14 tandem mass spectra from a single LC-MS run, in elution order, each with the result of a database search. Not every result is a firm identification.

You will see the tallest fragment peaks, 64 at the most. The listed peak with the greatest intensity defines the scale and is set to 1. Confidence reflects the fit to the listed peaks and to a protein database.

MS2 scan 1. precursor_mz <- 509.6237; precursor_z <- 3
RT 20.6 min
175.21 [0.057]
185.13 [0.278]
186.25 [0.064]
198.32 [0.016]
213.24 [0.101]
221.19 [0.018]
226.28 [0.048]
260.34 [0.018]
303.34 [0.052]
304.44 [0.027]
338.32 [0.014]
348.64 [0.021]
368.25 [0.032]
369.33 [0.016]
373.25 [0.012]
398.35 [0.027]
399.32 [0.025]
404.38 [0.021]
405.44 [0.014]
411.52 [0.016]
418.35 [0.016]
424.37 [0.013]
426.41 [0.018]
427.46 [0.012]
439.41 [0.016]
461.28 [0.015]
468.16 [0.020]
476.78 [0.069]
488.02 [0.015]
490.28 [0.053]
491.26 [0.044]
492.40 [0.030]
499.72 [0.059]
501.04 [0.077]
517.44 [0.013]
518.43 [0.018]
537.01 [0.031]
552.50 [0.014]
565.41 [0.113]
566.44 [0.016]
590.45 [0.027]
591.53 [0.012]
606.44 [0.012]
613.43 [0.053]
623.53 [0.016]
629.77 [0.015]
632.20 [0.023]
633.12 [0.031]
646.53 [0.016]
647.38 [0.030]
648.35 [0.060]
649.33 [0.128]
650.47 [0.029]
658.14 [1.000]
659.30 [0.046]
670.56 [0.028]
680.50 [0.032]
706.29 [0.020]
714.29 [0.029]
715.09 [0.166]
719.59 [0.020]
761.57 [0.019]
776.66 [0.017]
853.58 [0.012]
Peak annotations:
- 565.41: y9++
- 658.14: y11++
- 213.24: b2+
- 398.35: b4+
- 680.50: b6+
- 647.38: b11++
- 185.13: a2+
- 649.33: y11-NH3++ or y11-H2O++
Putative peptide: VLGKPK[Carbamidomethyl]QEELNSK (0.40); alternatively VLGK[Carbamidomethyl]PKQEELNSK (0.10); alternatively VLGKPKQE[Carbamidomethyl]ELNSK (0.10); alternatively VLGKPKQEE[Carbamidomethyl]LNSK (0.10)
The site of the modification is ambiguous.

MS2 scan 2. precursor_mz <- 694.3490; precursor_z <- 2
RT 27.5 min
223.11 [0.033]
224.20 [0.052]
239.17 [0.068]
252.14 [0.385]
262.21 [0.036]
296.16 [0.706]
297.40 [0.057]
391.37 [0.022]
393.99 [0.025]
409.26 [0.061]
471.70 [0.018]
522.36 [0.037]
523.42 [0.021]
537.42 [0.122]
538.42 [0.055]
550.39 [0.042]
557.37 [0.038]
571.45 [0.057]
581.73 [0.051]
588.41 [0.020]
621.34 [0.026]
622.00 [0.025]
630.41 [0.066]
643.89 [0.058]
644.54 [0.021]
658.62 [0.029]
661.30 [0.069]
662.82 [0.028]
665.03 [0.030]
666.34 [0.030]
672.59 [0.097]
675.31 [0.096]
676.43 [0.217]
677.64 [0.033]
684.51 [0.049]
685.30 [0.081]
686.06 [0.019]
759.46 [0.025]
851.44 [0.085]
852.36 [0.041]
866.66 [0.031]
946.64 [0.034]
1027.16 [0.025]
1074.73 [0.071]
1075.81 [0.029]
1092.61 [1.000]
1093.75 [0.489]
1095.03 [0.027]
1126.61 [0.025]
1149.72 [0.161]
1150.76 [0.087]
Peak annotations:
- 262.21: y2+
- 409.26: y3+
- 537.42: y4+
- 1092.61: y9+
- 643.89: y10++
- 296.16: b2+
- 522.36: b4+
- 851.44: b7+
- 1126.61: b9+
- 685.30: precursor-H2O++
- 538.42: y4+ 13C
- 852.36: b7+ 13C
- 1093.75: y9+ 13C
Putative peptide: TH[Carbamidomethyl]PETLDKFDK (0.70)

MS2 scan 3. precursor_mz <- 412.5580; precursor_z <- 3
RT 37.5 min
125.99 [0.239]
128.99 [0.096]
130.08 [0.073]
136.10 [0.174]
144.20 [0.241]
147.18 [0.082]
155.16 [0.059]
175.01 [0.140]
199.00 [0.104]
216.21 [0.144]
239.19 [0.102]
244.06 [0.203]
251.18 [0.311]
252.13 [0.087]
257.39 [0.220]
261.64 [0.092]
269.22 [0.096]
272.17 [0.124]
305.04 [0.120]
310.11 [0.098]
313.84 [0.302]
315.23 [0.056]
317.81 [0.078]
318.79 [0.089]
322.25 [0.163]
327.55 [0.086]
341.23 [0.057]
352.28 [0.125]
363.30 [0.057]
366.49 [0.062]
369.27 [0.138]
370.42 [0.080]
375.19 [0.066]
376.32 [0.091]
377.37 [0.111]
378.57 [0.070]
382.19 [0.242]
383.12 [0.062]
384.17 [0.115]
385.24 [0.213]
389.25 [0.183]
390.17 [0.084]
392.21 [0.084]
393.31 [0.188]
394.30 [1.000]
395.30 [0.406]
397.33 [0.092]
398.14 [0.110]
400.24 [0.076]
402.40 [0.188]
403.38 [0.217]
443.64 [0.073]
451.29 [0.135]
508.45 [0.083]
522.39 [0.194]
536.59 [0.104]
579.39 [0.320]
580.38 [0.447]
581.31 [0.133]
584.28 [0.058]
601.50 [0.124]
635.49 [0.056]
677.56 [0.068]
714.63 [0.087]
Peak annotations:
- 175.01: y1+
- 272.17: y2+
- 385.24: y3+
- 522.39: y4+
- 635.49: y5+
- 382.19: y6++
- 144.20: b2++
- 269.22: b2-H2O+
- 384.17: b3-H2O+
- 584.28: b5-NH3+
Putative peptide: [Carbamyl]-RSDAQIHIPR (0.80)

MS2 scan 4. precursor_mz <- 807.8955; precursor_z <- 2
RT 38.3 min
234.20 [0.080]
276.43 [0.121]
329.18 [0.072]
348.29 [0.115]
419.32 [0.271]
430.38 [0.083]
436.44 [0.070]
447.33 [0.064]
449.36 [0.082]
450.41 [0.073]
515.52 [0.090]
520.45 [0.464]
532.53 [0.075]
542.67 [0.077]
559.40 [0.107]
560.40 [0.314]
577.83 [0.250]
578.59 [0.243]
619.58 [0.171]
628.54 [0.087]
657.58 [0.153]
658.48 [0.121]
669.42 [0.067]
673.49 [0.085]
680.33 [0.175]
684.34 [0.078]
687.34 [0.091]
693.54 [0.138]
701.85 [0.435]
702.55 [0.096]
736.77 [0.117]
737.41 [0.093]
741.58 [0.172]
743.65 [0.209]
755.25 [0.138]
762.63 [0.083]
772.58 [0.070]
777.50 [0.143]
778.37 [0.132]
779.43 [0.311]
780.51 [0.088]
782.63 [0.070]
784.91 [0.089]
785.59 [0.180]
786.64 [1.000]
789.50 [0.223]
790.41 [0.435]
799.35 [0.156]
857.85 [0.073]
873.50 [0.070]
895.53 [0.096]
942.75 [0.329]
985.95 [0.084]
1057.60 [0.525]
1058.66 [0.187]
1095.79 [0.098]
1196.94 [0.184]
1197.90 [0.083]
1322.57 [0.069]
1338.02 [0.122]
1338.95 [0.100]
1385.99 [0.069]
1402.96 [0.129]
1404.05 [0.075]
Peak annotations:
- 234.20: y2+
- 348.29: y3+
- 419.32: y4+
- 520.45: y5+
- 619.58: y6+
- 779.43: y7+
- 942.75: y8+
- 1057.60: y9+
- 1402.96: y12+
- 701.85: y12++
- 673.49: b6+
- 1095.79: b9+
- 1196.94: b10+
- 799.35: precursor-H2O++
- 780.51: y7+ 13C
- 1058.66: y9+ 13C
- 1197.90: b10+ 13C
- 1404.05: y12+ 13C
Putative peptide: IVSSK[Carbamyl]DYC[Carbamidomethyl]VTANSK (0.80); alternatively [Carbamyl]-IVSSKDYC[Carbamidomethyl]VTANSK (0.05)
The site of the modification is ambiguous.

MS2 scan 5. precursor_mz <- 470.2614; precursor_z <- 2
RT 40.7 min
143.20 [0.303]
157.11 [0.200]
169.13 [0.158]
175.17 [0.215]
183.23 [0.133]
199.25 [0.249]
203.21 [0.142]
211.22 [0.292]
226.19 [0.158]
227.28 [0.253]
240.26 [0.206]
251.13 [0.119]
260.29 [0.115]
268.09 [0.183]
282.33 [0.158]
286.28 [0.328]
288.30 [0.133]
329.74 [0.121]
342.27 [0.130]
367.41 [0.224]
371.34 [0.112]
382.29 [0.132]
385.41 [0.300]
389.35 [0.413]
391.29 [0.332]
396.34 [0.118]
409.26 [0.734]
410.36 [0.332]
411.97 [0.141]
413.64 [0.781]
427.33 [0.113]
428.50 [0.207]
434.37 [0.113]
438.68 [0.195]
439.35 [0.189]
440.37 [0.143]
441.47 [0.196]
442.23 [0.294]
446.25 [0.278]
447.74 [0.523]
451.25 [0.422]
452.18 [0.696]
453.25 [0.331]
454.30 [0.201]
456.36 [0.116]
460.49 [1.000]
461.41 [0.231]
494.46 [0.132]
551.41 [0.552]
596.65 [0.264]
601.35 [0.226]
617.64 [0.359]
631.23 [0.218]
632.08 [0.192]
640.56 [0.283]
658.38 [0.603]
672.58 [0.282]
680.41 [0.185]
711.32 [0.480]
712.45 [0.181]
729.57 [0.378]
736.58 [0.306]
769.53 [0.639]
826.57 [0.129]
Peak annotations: none
Putative peptide: none found

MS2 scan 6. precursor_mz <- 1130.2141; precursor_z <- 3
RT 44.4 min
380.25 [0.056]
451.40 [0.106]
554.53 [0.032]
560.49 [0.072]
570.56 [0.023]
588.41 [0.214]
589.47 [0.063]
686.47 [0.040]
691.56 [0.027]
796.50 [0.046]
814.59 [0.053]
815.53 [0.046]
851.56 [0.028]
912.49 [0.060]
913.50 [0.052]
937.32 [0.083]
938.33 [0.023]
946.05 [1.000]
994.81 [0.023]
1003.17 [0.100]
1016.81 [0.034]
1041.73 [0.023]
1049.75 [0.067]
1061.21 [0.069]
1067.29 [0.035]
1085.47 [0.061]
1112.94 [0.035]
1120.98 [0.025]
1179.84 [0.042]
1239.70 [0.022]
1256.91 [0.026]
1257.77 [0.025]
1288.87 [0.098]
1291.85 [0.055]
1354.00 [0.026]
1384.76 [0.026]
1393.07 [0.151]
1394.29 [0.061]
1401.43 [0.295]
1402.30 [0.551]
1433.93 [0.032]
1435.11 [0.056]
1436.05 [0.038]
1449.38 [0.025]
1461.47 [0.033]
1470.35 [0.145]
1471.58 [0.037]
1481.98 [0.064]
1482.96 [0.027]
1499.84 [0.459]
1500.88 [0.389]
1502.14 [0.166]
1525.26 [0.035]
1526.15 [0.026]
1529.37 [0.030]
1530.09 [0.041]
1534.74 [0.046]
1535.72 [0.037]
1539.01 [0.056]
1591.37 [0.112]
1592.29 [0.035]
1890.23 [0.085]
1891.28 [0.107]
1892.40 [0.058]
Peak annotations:
- 946.05: y18++
- 1003.17: y19++
- 1067.29: y20++
- 1401.43: y26++
- 451.40: b4+
- 588.41: b5+
- 814.59: b7+
- 1384.76: b12+
- 937.32: y18-H2O++
- 589.47: b5+ 13C
Putative peptide: HALEHPEPESEQNGLERPGSGRETPQPIPAQ[Deamidated] (0.15); alternatively HALEHPEPESEQN[Deamidated]GLERPGSGRETPQPIPAQ (0.10); alternatively HALEHPEPESEQNGLERPGSGRETPQ[Deamidated]PIPAQ (0.10)
The site of the modification is ambiguous.

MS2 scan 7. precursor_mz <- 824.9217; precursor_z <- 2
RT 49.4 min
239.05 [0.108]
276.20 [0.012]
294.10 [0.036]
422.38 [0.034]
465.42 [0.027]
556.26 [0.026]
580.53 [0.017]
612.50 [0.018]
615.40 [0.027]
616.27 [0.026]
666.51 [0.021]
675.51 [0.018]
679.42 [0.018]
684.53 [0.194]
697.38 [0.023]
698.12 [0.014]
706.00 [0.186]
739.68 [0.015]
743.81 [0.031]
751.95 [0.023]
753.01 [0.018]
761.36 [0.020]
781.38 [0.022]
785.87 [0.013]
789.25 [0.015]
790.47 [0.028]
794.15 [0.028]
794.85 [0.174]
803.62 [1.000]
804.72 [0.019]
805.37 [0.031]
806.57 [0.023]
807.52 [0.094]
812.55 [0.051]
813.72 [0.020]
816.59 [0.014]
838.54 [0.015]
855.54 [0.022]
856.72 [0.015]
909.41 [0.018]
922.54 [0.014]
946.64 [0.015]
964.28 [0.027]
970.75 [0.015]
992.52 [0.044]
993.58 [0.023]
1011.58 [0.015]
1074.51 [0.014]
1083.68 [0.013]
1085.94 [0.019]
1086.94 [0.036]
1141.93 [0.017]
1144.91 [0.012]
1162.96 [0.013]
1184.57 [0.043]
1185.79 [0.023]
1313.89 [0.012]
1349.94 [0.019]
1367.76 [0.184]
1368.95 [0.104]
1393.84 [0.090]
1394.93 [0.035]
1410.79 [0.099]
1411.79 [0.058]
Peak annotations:
- 294.10: y2+
- 855.54: y6+
- 1410.79: y11+
- 706.00: y11++
- 239.05: b2+
- 751.95: b12++
- 1393.84: y11-NH3+
- 856.72: y6+ 13C
- 1394.93: y11-NH3+ 13C
- 1411.79: y11+ 13C
Putative peptide: THPETLDKFDK[Carbamyl]FK (0.45); alternatively THPETLDK[Carbamyl]FDKFK (0.40)
The site of the modification is ambiguous.

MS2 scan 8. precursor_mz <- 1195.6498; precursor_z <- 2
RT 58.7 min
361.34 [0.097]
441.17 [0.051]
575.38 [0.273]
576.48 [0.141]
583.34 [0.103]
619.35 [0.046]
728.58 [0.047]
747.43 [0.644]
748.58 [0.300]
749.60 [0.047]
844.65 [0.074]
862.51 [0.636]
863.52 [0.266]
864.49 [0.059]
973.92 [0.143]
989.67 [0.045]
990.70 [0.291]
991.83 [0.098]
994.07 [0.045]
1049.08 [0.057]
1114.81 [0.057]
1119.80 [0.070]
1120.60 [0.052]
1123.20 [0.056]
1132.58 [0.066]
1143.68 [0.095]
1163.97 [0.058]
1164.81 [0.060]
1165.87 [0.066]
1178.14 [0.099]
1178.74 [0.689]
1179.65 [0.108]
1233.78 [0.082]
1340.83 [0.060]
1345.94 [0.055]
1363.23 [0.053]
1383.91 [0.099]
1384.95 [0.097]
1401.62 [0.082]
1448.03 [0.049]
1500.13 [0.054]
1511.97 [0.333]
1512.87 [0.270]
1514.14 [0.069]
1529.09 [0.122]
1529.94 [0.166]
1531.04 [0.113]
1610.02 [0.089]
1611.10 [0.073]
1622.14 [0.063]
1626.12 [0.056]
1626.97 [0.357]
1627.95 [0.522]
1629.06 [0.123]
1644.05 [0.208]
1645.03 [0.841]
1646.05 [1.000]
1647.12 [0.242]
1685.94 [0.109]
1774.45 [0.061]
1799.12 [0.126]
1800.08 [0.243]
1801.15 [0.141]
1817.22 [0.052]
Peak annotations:
- 361.34: y3+
- 575.38: y5+
- 747.43: y7+
- 862.51: y8+
- 990.70: y9+
- 1119.80: y10+
- 1345.94: y12+
- 1645.03: y15+
- 1529.09: b14+
- 1644.05: b15+
- 844.65: y8-H2O+
- 1529.94: y14-H2O+
- 1627.95: y15-NH3+
- 728.58: b7-H2O+
- 1383.91: b13-NH3+
- 1511.97: b14-NH3+
- 1626.12: b15-H2O+
- 1799.12: b17-NH3+
- 1626.97: b15-NH3+ or y15-H2O+
- 748.58: y7+ 13C
- 863.52: y8+ 13C
- 991.83: y9+ 13C
- 1120.60: y10+ 13C
- 1384.95: b13-NH3+ 13C
- 1512.87: b14-NH3+ 13C
- 1531.04: y14-H2O+ 13C
- 1629.06: y15-NH3+ 13C
- 1646.05: y15+ 13C
Putative peptide: QVASMTKPTTIIEKN[Deamidated]GDTITIK (0.60)

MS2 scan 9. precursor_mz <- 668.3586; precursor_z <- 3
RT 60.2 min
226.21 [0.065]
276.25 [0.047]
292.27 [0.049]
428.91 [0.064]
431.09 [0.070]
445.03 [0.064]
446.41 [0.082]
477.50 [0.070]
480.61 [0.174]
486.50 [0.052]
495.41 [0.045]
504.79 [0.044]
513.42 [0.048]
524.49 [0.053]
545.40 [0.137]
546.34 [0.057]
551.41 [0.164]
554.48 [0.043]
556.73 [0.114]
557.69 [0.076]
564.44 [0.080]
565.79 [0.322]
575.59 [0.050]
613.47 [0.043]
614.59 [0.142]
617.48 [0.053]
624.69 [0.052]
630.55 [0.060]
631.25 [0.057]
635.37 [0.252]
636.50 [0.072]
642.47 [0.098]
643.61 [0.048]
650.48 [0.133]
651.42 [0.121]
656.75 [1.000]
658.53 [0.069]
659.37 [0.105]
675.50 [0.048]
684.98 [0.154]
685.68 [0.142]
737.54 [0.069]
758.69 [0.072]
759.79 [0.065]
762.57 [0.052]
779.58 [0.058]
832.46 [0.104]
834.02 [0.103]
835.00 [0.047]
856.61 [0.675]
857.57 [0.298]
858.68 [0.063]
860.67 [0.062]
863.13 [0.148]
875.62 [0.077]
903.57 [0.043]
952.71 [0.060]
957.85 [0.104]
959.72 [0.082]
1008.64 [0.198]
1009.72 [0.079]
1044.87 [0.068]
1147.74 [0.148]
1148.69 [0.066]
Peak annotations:
- 446.41: y4+
- 545.40: y5+
- 658.53: y6+
- 856.61: y8+
- 428.91: y8++
- 684.98: y13++
- 564.44: b4+
- 635.37: b5+
- 860.67: b7+
- 959.72: b8+
- 480.61: b8++
- 1147.74: b10+
- 779.58: b14++
- 617.48: b5-H2O+
- 857.57: y8+ 13C
- 1148.69: b10+ 13C
Putative peptide: YTQK[Carbamyl]APQVSTPTLVEAAR (0.45); alternatively [Carbamyl]-YTQKAPQVSTPTLVEAAR (0.40)
The site of the modification is ambiguous.

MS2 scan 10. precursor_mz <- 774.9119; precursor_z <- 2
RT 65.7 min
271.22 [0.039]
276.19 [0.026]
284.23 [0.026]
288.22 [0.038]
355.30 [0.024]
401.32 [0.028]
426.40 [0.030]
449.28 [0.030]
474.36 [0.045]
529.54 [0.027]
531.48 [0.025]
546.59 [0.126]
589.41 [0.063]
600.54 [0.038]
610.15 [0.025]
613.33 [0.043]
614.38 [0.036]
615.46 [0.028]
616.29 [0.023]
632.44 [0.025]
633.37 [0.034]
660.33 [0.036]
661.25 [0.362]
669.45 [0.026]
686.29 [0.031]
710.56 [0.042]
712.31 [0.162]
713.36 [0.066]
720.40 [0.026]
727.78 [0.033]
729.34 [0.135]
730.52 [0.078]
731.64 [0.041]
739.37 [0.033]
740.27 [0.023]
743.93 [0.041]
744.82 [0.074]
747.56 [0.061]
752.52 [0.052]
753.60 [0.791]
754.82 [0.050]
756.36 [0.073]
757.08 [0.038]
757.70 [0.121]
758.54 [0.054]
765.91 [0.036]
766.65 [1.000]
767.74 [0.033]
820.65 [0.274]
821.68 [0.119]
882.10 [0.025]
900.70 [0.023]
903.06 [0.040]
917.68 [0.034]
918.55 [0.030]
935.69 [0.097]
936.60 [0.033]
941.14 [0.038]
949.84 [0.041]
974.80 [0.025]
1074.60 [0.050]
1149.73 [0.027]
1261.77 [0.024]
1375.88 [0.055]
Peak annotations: none
Putative peptide: unidentified

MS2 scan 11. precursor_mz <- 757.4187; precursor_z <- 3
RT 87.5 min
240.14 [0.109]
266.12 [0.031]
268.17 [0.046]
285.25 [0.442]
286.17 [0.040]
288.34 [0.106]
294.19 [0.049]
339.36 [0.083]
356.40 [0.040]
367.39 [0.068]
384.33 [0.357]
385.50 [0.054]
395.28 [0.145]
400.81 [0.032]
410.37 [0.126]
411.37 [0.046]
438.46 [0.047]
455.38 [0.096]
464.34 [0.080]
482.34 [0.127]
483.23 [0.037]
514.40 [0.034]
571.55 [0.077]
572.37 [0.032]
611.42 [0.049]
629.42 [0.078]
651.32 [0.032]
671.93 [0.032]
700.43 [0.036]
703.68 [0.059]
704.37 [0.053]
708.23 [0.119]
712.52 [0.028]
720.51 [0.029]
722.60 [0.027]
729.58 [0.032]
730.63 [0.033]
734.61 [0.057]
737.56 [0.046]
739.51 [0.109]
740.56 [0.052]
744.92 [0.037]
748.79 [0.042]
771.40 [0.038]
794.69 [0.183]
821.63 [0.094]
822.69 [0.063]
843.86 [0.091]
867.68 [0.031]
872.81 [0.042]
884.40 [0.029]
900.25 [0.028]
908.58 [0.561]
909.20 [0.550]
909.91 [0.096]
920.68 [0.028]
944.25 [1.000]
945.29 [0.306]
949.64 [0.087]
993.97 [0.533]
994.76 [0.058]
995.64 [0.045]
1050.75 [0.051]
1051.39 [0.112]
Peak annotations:
- 734.61: y6+
- 821.63: y7+
- 949.64: y8+
- 908.58: y16++
- 944.25: y17++
- 993.97: y18++
- 1050.75: y19++
- 285.25: b2+
- 384.33: b3+
- 455.38: b4+
- 720.51: b7-H2O+
- 356.40: a3+
- 385.50: b3+ 13C
- 822.69: y7+ 13C
Putative peptide: [Carbamidomethyl]-LNVAPVSDIIEIKSPDTFVR (0.35)

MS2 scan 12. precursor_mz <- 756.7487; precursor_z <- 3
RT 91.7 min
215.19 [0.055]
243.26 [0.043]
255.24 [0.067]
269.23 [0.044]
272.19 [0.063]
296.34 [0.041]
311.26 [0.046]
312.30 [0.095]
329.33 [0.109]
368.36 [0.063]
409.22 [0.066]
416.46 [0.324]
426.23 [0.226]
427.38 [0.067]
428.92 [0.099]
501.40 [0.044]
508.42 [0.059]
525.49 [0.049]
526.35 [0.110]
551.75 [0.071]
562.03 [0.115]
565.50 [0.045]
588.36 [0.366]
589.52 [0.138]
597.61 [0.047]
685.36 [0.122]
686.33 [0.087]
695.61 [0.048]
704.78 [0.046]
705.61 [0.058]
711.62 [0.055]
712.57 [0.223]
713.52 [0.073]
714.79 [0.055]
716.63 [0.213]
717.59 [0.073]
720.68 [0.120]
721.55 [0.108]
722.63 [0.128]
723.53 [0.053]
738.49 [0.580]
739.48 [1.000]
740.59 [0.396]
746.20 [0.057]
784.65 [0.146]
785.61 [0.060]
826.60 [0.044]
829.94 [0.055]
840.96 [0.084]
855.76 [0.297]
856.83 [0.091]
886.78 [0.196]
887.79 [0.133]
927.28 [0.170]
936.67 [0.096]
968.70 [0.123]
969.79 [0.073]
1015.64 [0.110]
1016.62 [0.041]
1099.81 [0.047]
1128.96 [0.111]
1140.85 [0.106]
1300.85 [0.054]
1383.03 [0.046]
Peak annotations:
- 416.46: y4+
- 588.36: y6+
- 716.63: y7+
- 886.78: y9+
- 1015.64: y10+
- 508.42: y10++
- 1128.96: y11+
- 1300.85: y13+
- 685.36: b5+
- 784.65: b6+
- 855.76: b7+
- 968.70: b8+
- 1140.85: b10+
- 1383.03: b12+
- 720.68: b13++
- 927.28: b17++
- 562.03: b10-H2O++
- 711.62: b13-H2O++
- 840.96: y17-H2O++ or b15++
- 589.52: y6+ 13C
- 717.59: y7+ 13C
- 785.61: b6+ 13C
- 856.83: b7+ 13C
- 887.79: y9+ 13C
- 969.79: b8+ 13C
- 1016.62: y10+ 13C
Putative peptide: [Carbamidomethyl]-REVENVAITALEGLKGDLAGR (0.30); alternatively REVE[Carbamidomethyl]NVAITALEGLKGDLAGR (0.30); alternatively RE[Carbamidomethyl]VENVAITALEGLKGDLAGR (0.10)
The site of the modification is ambiguous.

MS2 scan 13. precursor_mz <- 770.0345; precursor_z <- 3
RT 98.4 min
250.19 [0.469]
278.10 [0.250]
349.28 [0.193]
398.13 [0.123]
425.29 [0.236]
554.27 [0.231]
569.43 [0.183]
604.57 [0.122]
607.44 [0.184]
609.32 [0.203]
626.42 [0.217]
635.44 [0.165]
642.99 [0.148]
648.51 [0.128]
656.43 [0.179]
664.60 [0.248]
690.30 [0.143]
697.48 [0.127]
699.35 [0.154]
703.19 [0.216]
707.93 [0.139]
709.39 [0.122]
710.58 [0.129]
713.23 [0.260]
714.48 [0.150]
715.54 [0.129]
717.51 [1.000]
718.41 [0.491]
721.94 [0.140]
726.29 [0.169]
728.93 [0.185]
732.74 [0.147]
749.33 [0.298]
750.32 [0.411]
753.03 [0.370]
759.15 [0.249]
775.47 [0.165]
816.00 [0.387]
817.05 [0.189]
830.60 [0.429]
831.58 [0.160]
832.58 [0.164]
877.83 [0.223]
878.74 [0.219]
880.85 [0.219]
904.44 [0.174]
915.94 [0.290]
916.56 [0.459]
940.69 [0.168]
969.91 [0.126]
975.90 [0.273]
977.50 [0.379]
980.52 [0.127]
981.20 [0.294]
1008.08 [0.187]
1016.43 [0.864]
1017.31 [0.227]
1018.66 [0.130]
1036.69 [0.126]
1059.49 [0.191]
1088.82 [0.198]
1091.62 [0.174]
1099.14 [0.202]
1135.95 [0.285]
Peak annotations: none
Putative peptide: none found

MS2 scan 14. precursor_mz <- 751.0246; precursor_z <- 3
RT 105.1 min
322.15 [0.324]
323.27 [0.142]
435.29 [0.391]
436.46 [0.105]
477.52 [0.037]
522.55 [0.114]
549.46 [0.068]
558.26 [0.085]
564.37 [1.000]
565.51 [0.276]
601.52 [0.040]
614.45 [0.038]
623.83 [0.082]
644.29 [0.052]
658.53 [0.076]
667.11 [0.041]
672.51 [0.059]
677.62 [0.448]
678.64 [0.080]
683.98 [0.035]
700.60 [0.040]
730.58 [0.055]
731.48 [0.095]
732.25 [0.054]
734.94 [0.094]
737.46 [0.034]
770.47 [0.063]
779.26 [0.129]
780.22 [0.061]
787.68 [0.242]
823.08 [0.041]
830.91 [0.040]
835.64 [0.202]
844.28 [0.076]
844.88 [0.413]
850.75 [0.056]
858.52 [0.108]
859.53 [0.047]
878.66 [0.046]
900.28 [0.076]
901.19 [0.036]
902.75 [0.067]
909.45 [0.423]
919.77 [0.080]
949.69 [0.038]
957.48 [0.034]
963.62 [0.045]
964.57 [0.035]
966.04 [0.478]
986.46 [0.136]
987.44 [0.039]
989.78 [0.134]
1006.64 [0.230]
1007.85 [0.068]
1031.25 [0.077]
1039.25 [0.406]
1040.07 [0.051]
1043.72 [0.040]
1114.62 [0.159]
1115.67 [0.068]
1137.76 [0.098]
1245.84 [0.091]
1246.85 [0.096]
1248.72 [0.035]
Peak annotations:
- 322.15: y2+
- 435.29: y3+
- 564.37: y4+
- 677.62: y5+
- 919.77: y7+
- 1006.64: y8+
- 1137.76: y9+
- 601.52: b6+
- 672.51: b7+
- 858.52: b9+
- 986.46: b10+
- 1043.72: b11+
- 522.55: b11++
- 1114.62: b12+
- 1245.84: b13+
- 667.11: b14++
- 1039.25: b20++
- 730.58: y6-H2O+
- 731.48: y6-NH3+
- 989.78: y8-NH3+
- 779.26: b16-H2O++
- 835.64: b17-H2O++
- 787.68: b8+ or b16++
- 436.46: y3+ 13C
- 565.51: y4+ 13C
- 678.64: y5+ 13C
- 859.53: b9+ 13C
- 987.44: b10+ 13C
- 1115.67: b12+ 13C
Putative peptide: HSGDFGADAQGAMSK[Carbamyl]ALELFR (0.90)

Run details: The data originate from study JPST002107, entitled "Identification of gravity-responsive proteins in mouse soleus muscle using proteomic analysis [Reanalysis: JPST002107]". Organism(s): Mus musculus. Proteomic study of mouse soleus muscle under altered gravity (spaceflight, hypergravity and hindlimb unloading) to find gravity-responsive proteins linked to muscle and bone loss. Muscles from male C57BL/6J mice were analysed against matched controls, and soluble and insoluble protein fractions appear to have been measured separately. Sample conditions: strain: C57BL/6J; material: soleus muscle; treatment: spaceflight. Digest: trypsin. Spectra from LTQ Orbitrap Elite. MS2 resolution: low (0.5 m/z tolerance).